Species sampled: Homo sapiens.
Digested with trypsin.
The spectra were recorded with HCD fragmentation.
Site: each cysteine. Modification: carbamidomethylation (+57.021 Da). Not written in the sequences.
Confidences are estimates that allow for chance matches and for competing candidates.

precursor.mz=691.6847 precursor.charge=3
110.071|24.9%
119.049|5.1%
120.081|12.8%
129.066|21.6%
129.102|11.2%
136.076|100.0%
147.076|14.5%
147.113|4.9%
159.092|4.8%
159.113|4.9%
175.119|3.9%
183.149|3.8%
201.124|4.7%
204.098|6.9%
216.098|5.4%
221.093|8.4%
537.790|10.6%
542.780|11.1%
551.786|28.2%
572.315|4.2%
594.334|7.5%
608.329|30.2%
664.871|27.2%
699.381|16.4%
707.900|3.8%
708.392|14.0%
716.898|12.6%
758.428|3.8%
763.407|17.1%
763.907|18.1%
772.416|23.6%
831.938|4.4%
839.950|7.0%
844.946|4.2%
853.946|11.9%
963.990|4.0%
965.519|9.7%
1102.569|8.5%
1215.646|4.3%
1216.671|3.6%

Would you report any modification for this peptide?
No, none.

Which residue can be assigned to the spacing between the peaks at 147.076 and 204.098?
The interval measures 57.022 and matches glycine (G), residue mass 57.021.

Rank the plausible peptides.
TPEPRPSLSHLLSQYYGAG
Confidence: 0.99

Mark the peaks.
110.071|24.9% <imm. H>
119.049|5.1% <?>
120.081|12.8% <?>
129.066|21.6% <y2-H2O+>
129.102|11.2% <?>
136.076|100.0% <imm. Y>
147.076|14.5% <y2+>
147.113|4.9% <?>
159.092|4.8% <?>
159.113|4.9% <?>
175.119|3.9% <?>
183.149|3.8% <?>
201.124|4.7% <internal-SL>
204.098|6.9% <y3+>
216.098|5.4% <internal-SQ>
221.093|8.4% <internal-YG>
537.790|10.6% <?>
542.780|11.1% <b10-H2O++>
551.786|28.2% <b10++>
572.315|4.2% <?>
594.334|7.5% <?>
608.329|30.2% <b11++>
664.871|27.2% <b12++>
699.381|16.4% <b13-H2O++>
707.900|3.8% <?>
708.392|14.0% <b13++>
716.898|12.6% <?>
758.428|3.8% <?>
763.407|17.1% <b14-H2O++>
763.907|18.1% <b14-NH3++>
772.416|23.6% <b14++>
831.938|4.4% <?>
839.950|7.0% <?>
844.946|4.2% <b15-H2O++>
853.946|11.9% <b15++>
963.990|4.0% <b17++>
965.519|9.7% <?>
1102.569|8.5% <b10+>
1215.646|4.3% <b11+>
1216.671|3.6% <?>

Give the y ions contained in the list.
y2 and y3.

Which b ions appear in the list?
b10, b11, b12, b13, b14, b15 and b17.

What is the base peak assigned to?
The ion at m/z 136.076 is imm. Y, corresponding to the immonium ion of tyrosine.